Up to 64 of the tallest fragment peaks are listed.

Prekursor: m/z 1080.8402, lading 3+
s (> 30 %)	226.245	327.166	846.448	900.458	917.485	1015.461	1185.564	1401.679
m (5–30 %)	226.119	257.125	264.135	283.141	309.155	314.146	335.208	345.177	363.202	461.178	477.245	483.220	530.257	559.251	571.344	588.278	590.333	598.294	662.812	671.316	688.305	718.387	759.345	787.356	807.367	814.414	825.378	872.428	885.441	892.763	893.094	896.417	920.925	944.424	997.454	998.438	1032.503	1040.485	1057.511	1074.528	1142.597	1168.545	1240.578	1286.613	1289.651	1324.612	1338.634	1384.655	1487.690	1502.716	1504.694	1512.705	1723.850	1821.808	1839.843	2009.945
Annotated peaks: 345.177 -> y3+ | 530.257 -> y5+ | 814.414 -> y8+ | 885.441 -> y9+ | 1032.503 -> y10+ | 1401.679 -> y14+ | 1502.716 -> y15+ | 461.178 -> b4+ | 688.305 -> b6+ | 944.424 -> b8+ | 1015.461 -> b9+ | 1240.578 -> b11+ | 1504.694 -> b13+ | 1839.843 -> b16+ | 327.166 -> y3-H2O+ | 1286.613 -> y13-H2O+ | 1384.655 -> y14-NH3+ | 264.135 -> b3-H3PO4+ | 363.202 -> b4-H3PO4+ | 477.245 -> b5-H3PO4+ | 590.333 -> b6-H3PO4+ | 718.387 -> b7-H3PO4+ | 846.448 -> b8-H3PO4+ | 917.485 -> b9-H3PO4+ | 997.454 -> b9-H2O+ | 998.438 -> b9-NH3+ | 1142.597 -> b11-H3PO4+ | 1324.612 -> b12-NH3+ | 1821.808 -> b16-H2O+ | 226.119 -> int PQ | 257.125 -> int QQ | 283.141 -> int PAN | 314.146 -> int GQQ | 588.278 -> int PANSFA
First choice: S[Phospho]PPVNLQQAPQTYSFTPANSFAGNLGQQPT, 99%
Molecular formula: C140H211N38O49P
Theoretical neutral mass: 3239.4925 Da
Intensity explained: 57%
Backbone bonds with an ion: 13 of 29
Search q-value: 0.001
Specificity: one end was not made by the enzyme

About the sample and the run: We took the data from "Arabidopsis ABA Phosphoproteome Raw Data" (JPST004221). This sample is of Arabidopsis thaliana origin. The proteins underwent trypsin digestion. Instrument: Q Exactive (fragmentation by HCD).